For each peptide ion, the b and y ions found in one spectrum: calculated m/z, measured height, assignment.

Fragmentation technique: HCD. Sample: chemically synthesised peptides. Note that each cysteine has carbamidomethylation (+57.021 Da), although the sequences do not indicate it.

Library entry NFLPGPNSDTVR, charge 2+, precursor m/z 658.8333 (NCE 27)
{175.119, 9} = y1 / {262.119, 260} = b2
{274.187, 4} = y2 / {375.203, 364} = b3
{394.698, 40} = y7 2+ / {423.209, 15} = y8 2+
{471.736, 528} = y9 2+ / {490.262, 4} = y4
{528.278, 145} = y10 2+ / {529.277, 1} = b5
{577.294, 10} = y5 / {626.330, 4} = b6
{691.337, 4} = y6 / {788.390, 35} = y7
{845.411, 64} = y8 / {942.464, 999} = y9
{1055.548, 40} = y10

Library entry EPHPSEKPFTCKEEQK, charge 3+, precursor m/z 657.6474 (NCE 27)
{147.113, 147} = y1 / {275.171, 105} = y2
{364.162, 174} = b3 / {583.779, 128} = y9 2+
{804.390, 999} = y13 2+ / {848.885, 106} = b14 2+
{872.920, 172} = y14 2+ / {912.915, 146} = b15 2+
{1166.551, 99} = y9

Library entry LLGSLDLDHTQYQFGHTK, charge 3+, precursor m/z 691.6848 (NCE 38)
{147.113, 252} = y1 / {227.175, 999} = b2
{248.160, 747} = y2 / {284.197, 220} = b3
{371.229, 71} = b4 / {385.219, 569} = y3
{442.241, 653} = y4 / {555.272, 55} = y9 2+
{589.309, 635} = y5 / {623.802, 174} = y10 2+
{681.315, 261} = y11 2+ / {717.368, 272} = y6
{737.857, 152} = y12 2+ / {795.371, 251} = y13 2+
{880.431, 585} = y7 / {923.940, 430} = y16 2+
{980.482, 67} = y17 2+ / {1008.490, 337} = y8
{1109.537, 653} = y9 / {1246.596, 381} = y10
{1361.623, 247} = y11 / {1474.707, 50} = y12

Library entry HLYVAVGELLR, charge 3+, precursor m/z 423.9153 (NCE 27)
{175.119, 119} = y1 / {251.150, 191} = b2
{288.203, 109} = y2 / {294.179, 37} = y5 2+
{401.287, 245} = y3 / {414.214, 159} = b3
{513.282, 252} = b4 / {530.330, 127} = y4
{584.319, 625} = b5 / {587.351, 999} = y5
{686.420, 151} = y6 / {740.409, 34} = b7
{757.457, 37} = y7 / {869.452, 32} = b8

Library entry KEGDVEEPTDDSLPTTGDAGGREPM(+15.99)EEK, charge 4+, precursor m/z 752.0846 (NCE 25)
{147.113, 5} = y1 / {258.145, 8} = b2
{276.155, 10} = y2 / {394.177, 3} = b7 2+
{412.184, 3} = y11 3+ / {442.703, 3} = b8 2+
{493.227, 8} = b9 2+ / {529.262, 22} = b5
{530.907, 324} = y15 3+ / {550.741, 8} = b10 2+
{560.259, 22} = y10 2+ / {568.602, 17} = y16 3+
{608.254, 24} = b11 2+ / {646.283, 28} = y12 2+
{649.286, 9} = y5 / {651.770, 82} = b12 2+
{658.304, 45} = b6 / {696.807, 49} = y13 2+
{708.312, 43} = b13 2+ / {740.330, 69} = y21 3+
{743.336, 22} = b22 3+ / {747.330, 49} = y14 2+
{778.329, 7} = y6 / {787.347, 182} = b7
{795.857, 999} = y15 2+ / {852.399, 47} = y16 2+
{884.400, 4} = b8 / {895.915, 28} = y17 2+
{953.428, 25} = y18 2+ / {985.447, 16} = b9
{991.451, 5} = y8 / {1010.942, 23} = y19 2+
{1048.473, 5} = y9 / {1100.474, 9} = b10
{1109.992, 8} = y21 2+ / {1119.510, 7} = y10
{1215.501, 6} = b11 / {1302.533, 51} = b12
{1415.617, 52} = b13

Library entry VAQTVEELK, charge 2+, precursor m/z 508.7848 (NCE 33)
{147.113, 533} = y1 / {171.113, 546} = b2
{260.197, 306} = y2 / {299.171, 127} = b3
{389.239, 142} = y3 / {400.219, 55} = b4
{423.732, 52} = y7 2+ / {499.287, 165} = b5
{518.282, 445} = y4 / {617.350, 395} = y5
{718.398, 999} = y6 / {757.373, 58} = b7
{846.457, 549} = y7 / {917.494, 511} = y8

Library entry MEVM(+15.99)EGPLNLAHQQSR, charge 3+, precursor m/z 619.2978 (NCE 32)
{175.119, 118} = y1 / {261.090, 999} = b2
{262.151, 101} = y2 / {328.167, 118} = y5 2+
{360.159, 190} = b3 / {363.686, 42} = y6 2+
{390.210, 121} = y3 / {420.228, 41} = y7 2+
{477.249, 109} = y8 2+ / {507.194, 68} = b4
{518.268, 268} = y4 / {533.791, 52} = y9 2+
{582.318, 309} = y10 2+ / {610.828, 883} = y11 2+
{655.327, 517} = y5 / {675.350, 524} = y12 2+
{693.258, 29} = b6 / {726.364, 515} = y6
{748.867, 377} = y13 2+ / {798.402, 191} = y14 2+
{839.448, 210} = y7 / {862.923, 46} = y15 2+
{953.491, 248} = y8 / {1066.575, 34} = y9
{1163.628, 95} = y10 / {1220.649, 82} = y11
{1349.692, 50} = y12

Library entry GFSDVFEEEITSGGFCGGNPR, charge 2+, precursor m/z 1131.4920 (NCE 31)
{175.119, 135} = y1 / {205.097, 168} = b2
{272.172, 355} = y2 / {292.129, 49} = b3
{386.215, 59} = y3 / {407.156, 258} = b4
{500.258, 159} = y5 / {506.225, 165} = b5
{653.293, 62} = b6 / {660.288, 173} = y6
{782.336, 60} = b7 / {807.357, 105} = y7
{864.378, 236} = y8 / {911.378, 35} = b8
{921.400, 496} = y9 / {1008.432, 559} = y10
{1040.421, 73} = b9 / {1109.479, 999} = y11
{1222.563, 453} = y12 / {1351.606, 355} = y13
{1480.649, 285} = y14 / {1609.691, 269} = y15
{1756.760, 213} = y16

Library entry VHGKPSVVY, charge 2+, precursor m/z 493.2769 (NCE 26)
{182.081, 262} = y1 / {237.135, 593} = b2
{281.150, 272} = y2 / {294.156, 28} = b3
{303.672, 14} = b6 2+ / {353.206, 282} = b7 2+
{402.740, 839} = b8 2+ / {422.251, 55} = b4
{443.743, 999} = y8 2+ / {519.304, 8} = b5
{564.303, 94} = y5 / {606.336, 58} = b6
{692.398, 18} = y6 / {705.404, 380} = b7
{749.419, 746} = y7 / {804.473, 248} = b8
{886.478, 38} = y8

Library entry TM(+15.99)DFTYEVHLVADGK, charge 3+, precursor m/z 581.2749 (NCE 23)
{147.113, 20} = y1 / {204.134, 447} = y2
{249.090, 306} = b2 / {319.161, 18} = y3
{364.117, 108} = b3 / {370.208, 86} = y7 2+
{390.198, 42} = y4 / {419.743, 107} = y8 2+
{484.264, 29} = y9 2+ / {489.267, 70} = y5
{511.186, 47} = b4 / {565.796, 134} = y10 2+
{570.737, 85} = b9 2+ / {602.351, 86} = y6
{612.233, 21} = b5 / {616.320, 229} = y11 2+
{627.279, 50} = b10 2+ / {676.813, 36} = b11 2+
{689.854, 198} = y12 2+ / {712.332, 9} = b12 2+
{739.410, 75} = y7 / {747.367, 999} = y13 2+
{769.845, 190} = b13 2+ / {775.297, 8} = b6
{798.356, 3} = b14 2+ / {820.885, 79} = y14 2+
{838.478, 27} = y8 / {904.339, 21} = b7
{967.521, 24} = y9 / {1003.408, 11} = b8
{1130.584, 15} = y10 / {1140.467, 2} = b9
{1231.632, 8} = y11

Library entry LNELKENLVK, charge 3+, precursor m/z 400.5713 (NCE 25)
{147.113, 155} = y1 / {180.136, 3} = y3 2+
{228.134, 105} = b2 / {237.158, 2} = y4 2+
{246.181, 64} = y2 / {357.177, 68} = b3
{359.265, 21} = y3 / {364.203, 3} = b6 2+
{365.727, 75} = y6 2+ / {421.224, 15} = b7 2+
{422.269, 162} = y7 2+ / {473.308, 42} = y4
{486.790, 191} = y8 2+ / {543.811, 999} = y9 2+
{598.356, 8} = b5 / {602.351, 119} = y5
{727.398, 10} = b6 / {730.446, 86} = y6
{841.441, 38} = b7 / {843.530, 67} = y7
{954.525, 9} = b8 / {972.572, 3} = y8